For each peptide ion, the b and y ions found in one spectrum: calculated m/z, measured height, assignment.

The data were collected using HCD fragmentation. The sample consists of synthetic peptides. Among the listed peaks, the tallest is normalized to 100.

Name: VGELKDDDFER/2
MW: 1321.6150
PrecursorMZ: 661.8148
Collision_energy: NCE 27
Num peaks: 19
157.097 20 b2
175.119 30 y1
286.140 65 b3
399.224 26 b4
451.230 52 y3
462.707 14 y7++
519.249 64 y8++
527.319 7 b5
566.257 20 y4
574.759 24 b10++
583.770 19 y9++
612.281 83 y10++
642.346 12 b6
681.284 23 y5
757.373 14 b7
796.311 100 y6
872.400 17 b8
924.406 72 y7
1037.490 24 y8

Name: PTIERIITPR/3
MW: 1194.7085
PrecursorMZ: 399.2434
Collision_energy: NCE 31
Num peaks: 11
175.119 5 y1
199.108 3 b2
272.172 3 y2
299.171 2 b5++
373.219 3 y3
378.248 6 y6++
442.769 7 y7++
486.303 3 y4
499.311 37 y8++
549.835 100 y9++
599.388 3 y5

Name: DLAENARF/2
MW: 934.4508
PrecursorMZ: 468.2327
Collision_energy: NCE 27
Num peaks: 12
166.086 4 y1
229.118 33 b2
300.155 7 b3
322.187 2 y2
354.177 4 y6++
393.224 5 y3
410.719 1 y7++
429.198 1 b4
507.267 21 y4
636.310 38 y5
707.347 100 y6
770.379 1 b7

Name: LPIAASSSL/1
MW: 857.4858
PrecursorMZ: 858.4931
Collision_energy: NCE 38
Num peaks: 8
132.102 2 y1
211.144 100 b2
219.134 8 y2
324.228 21 b3
395.265 37 b4
466.302 8 b5
553.334 2 b6
745.409 1 y8

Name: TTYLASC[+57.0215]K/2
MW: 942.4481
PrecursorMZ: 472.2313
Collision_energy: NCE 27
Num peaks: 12
147.113 2 y1
203.103 34 b2
307.143 8 y2
366.166 9 b3
371.184 6 y6++
394.175 18 y3
421.707 1 y7++
465.213 51 y4
479.250 2 b4
578.297 48 y5
741.360 100 y6
842.408 8 y7

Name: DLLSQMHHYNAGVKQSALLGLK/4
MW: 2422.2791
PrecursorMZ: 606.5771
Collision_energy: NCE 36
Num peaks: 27
147.113 36 y1
229.118 100 b2
260.197 12 y2
317.218 28 y3
342.202 8 b3
430.302 16 y4
479.308 20 y9++
543.386 8 y5
557.353 4 y11++
579.325 12 y16+++
592.872 4 y12++
614.424 8 y6
620.282 4 b10++
623.005 8 y17+++
649.893 4 y13++
665.691 4 y18+++
684.312 8 b12++
694.702 92 y19+++
701.456 28 y7
731.425 12 y14++
732.397 88 y20+++
799.954 24 y15++
829.514 24 y8
868.484 12 y16++
934.004 4 y17++
957.609 12 y9
1125.515 4 b9

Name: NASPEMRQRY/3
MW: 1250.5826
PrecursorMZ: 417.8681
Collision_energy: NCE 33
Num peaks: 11
182.081 4 y1
186.087 11 b2
273.119 1 b3
311.675 4 y4++
338.182 2 y2
377.195 57 y5++
441.716 29 y6++
466.241 8 y3
490.243 100 y7++
533.759 63 y8++
569.277 30 y9++

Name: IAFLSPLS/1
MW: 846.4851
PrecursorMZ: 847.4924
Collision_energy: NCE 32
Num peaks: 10
185.128 22 b2
219.134 10 y2
316.187 100 y3
332.197 75 b3
403.219 44 y4
445.281 9 b4
532.313 15 b5
629.366 7 b6
663.371 3 y6
742.450 2 b7

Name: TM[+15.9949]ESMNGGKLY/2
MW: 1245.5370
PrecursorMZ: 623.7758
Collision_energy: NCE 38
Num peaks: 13
182.081 49 y1
249.090 100 b2
295.165 23 y2
326.177 4 y6++
378.133 23 b3
423.260 18 y3
465.165 16 b4
480.282 9 y4
537.303 15 y5
596.205 3 b5
651.346 15 y6
869.419 15 y8
998.461 15 y9

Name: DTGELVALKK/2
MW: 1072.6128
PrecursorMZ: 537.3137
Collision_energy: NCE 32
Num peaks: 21
147.113 29 y1
217.082 52 b2
274.103 9 b3
275.208 34 y2
336.244 4 y6++
388.292 17 y3
400.766 2 y7++
403.146 27 b4
429.276 36 y8++
459.329 48 y4
464.261 1 b9++
479.800 40 y9++
516.230 13 b5
558.397 53 y5
615.298 6 b6
671.481 59 y6
686.336 7 b7
799.420 2 b8
800.524 19 y7
857.545 100 y8
927.515 2 b9

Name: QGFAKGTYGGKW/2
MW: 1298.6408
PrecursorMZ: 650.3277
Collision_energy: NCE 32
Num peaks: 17
186.087 47 b2
205.097 61 y1
333.156 77 b3
333.192 52 y2
390.214 18 y3
404.193 23 b4
447.235 41 y4
548.283 26 b11++
557.788 14 y10++
586.298 18 y11++
610.298 29 y5
711.346 12 y6
768.367 100 y7
896.462 56 y8
967.500 80 y9
1114.568 29 y10
1171.589 15 y11

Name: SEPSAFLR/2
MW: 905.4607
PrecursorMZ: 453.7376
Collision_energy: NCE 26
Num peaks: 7
175.119 1 y1
217.082 17 b2
345.700 100 y6++
435.271 3 y3
506.309 10 y4
593.341 21 y5
690.393 67 y6

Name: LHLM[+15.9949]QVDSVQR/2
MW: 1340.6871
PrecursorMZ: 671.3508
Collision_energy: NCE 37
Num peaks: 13
175.119 15 y1
251.150 100 b2
303.178 3 y2
364.234 26 b3
402.246 2 y3
489.278 37 y4
511.270 3 b4
604.305 13 y5
614.809 16 y10++
703.373 12 y6
831.432 20 y7
978.467 14 y8
1091.551 17 y9